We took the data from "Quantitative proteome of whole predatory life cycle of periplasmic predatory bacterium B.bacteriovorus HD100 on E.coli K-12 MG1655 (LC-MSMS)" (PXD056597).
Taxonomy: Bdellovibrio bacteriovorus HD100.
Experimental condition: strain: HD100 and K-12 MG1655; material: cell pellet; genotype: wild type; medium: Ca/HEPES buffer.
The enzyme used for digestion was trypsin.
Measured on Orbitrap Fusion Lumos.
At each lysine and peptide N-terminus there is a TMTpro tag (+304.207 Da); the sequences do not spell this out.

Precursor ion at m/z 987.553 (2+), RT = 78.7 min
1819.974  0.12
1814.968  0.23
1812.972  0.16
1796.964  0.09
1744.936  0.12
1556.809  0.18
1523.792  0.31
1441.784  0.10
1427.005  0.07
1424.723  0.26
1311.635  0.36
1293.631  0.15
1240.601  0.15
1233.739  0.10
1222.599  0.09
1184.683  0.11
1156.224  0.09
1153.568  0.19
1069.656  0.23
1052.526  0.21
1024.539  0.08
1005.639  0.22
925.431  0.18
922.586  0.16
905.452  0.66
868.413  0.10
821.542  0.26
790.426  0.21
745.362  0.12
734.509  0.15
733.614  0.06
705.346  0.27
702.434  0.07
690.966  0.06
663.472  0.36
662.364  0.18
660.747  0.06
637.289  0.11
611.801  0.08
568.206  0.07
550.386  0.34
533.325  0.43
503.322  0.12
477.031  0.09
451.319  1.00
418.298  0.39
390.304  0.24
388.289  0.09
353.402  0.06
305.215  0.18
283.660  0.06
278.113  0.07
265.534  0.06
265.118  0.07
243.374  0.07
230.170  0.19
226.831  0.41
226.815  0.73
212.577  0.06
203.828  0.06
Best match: IDEQDFTSALVK
Assignment confidence: 0.99
Other possibilities: none close
PTMs: only the fixed ones; Molecular formula: C76[13C]14H146N16[15N]4O28; Protein match: ABC-type transport system involved in gliding motility (gldG, Q6MP41); Residues: 194-205; Organism: Bdellovibrio bacteriovorus; Neutral mass: 1973.091 Da
Labelled peaks:
451.32	y1 +K
550.39	y2 +V
663.47	y3 +L
734.51	y4 +A
821.54	y5 +S
922.59	y6 +T
1069.66	y7 +F
1184.68	y8 +D
1441.78	y10 +EQ
1556.81	y11 +D
418.30	b1 +I
533.33	b2 +D
662.36	b3 +E
790.43	b4 +Q
905.45	b5 +D
1052.53	b6 +F
1153.57	b7 +T
1240.60	b8 +S
1311.64	b9 +A
1424.72	b10 +L
1523.79	b11 +V
1222.60	b8-H2O
1293.63	b9-H2O
390.30	a1
305.22	intact tag